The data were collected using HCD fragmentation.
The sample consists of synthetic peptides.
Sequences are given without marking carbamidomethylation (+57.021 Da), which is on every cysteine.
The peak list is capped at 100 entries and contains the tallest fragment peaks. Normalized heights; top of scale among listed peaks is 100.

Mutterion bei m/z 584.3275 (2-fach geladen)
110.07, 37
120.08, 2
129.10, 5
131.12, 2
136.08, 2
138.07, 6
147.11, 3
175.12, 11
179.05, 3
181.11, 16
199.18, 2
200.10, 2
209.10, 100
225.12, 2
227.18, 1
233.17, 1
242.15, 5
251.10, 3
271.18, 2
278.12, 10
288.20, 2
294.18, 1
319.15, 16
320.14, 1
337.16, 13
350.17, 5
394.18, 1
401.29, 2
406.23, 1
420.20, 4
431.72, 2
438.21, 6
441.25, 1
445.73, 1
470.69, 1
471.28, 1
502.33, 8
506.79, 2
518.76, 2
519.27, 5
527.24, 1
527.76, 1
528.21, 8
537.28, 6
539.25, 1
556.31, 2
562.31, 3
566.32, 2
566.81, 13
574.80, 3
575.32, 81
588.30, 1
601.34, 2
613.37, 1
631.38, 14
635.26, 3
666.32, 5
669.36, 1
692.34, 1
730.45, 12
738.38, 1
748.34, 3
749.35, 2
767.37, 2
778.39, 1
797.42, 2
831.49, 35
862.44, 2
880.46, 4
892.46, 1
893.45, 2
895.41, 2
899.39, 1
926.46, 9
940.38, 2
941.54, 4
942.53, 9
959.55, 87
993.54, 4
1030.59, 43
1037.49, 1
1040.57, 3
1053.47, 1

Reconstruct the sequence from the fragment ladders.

The neutral mass calculated from the precursor m/z 584.3275 and charge 2+ is 1166.640 Da.

The y-ion series, read from the C-terminus, with a start of 19.018 (water plus a proton):
y1 175.12: +156.10 = R
y2 288.20: +113.08 = L/I
y3 401.29: +113.09 = L/I
y4 502.33: +101.04 = T
y5 631.38: +129.05 = E
y6 730.45: +99.07 = V
y7 831.49: +101.04 = T
y8 959.55: +128.06 = Q
y9 1030.59: +71.04 = A
Taking the last y ion from MH+ leaves 137.06 = H

Starting from a proton (1.007), the b series reads from the N-terminus:
b2 209.10: +208.09 = perhaps A + H (order unknown)
b3 337.16: +128.06 = Q
b4 438.21: +101.05 = T
b5 537.28: +99.07 = V
b6 666.32: +129.04 = E
b7 767.37: +101.05 = T
b8 880.46: +113.09 = L/I
b9 993.54: +113.08 = L/I
MH+ less water exceeds the last b ion by 156.10, corresponding to R

The matched peptide reads HAQTVETLLR and has a calculated mass of 1166.641 Da. These steps cannot tell L from I.

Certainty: 99%
Fragment ions:
  209.10 b2
  959.55 y8
  575.32 prec-H2O²⁺
  1030.59 y9
  110.07 imm H
  831.49 y7
  319.15 b3-H2O
  181.11 a2
  631.38 y5
  337.16 b3
  730.45 y6
  175.12 y1
  942.53 y8-NH3
  502.33 y4
  537.28 b5
  438.21 b4
  666.32 b6
  519.27 b5-H2O
  880.46 b8
  941.54 y8-H2O
  993.54 b9
  420.20 b4-H2O
  199.18 internal-LL-CO
  506.79 y9-H2O²⁺
  288.20 y2
  401.29 y3
  200.10 internal-AQ
  271.18 y2-NH3
  431.72 b8-H2O²⁺
  767.37 b7
  749.35 b7-H2O
  862.44 b8-H2O
  227.18 internal-LL
  471.28 y8-H2O²⁺
  320.14 b3-NH3
  613.37 y5-H2O